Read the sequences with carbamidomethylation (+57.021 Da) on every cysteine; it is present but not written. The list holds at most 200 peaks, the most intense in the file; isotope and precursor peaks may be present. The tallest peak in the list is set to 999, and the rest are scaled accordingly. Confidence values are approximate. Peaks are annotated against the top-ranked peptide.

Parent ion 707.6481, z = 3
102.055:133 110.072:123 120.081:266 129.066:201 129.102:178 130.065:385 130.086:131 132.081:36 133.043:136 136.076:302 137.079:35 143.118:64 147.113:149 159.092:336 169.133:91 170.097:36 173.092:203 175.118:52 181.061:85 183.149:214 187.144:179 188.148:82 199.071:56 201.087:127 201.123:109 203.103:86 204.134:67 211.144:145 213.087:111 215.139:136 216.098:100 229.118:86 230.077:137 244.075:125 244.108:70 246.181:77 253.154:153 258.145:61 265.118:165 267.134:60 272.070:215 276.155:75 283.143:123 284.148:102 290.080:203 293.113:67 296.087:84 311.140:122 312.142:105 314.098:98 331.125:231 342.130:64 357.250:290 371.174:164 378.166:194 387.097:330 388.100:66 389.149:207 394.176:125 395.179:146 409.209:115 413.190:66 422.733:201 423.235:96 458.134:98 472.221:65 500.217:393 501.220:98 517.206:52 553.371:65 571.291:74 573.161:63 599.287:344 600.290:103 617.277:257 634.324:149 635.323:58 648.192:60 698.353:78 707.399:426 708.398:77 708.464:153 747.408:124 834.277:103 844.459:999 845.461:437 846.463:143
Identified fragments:
147.11 y1+
246.18 y2+
634.32 y5+
747.41 y6+
844.46 y7+
422.73 y7++
290.08 b2+
648.19 b6+
834.28 b7+
129.10 y1-H2O+
130.09 y1-NH3+
272.07 b2-H2O+
387.10 b3-H2O+
458.13 b4-H2O+
573.16 b5-H2O+
102.06 a1+
331.13 int TND
371.17 int PLC
389.15 int CEV
500.22 int PLCE
517.21 int WTND
599.29 int PLCEV
698.35 int PLCEVV
133.04 Imm-C(cam)
159.09 Imm-W
388.10 b3-H2O+ iso1
423.24 y7++ iso1
501.22 int PLCE iso1
600.29 int PLCEV iso1
635.32 y5+ iso1
845.46 y7+ iso1
846.46 y7+ iso2
What it could be:
* ECDADGWTNDIPLCEVVK, probability 90%
Error: +1.6 ppm; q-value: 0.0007; Source protein: Complement factor H (CFH, F7E3H8); Residues: 136-153; Precursor neutral mass: 2119.922 Da

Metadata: This sample is of Equus caballus origin. Sample details: material: synovial fluid; extract: ProteoMiner depleted. Digestion protease: trypsin. The instrument used was Q Exactive.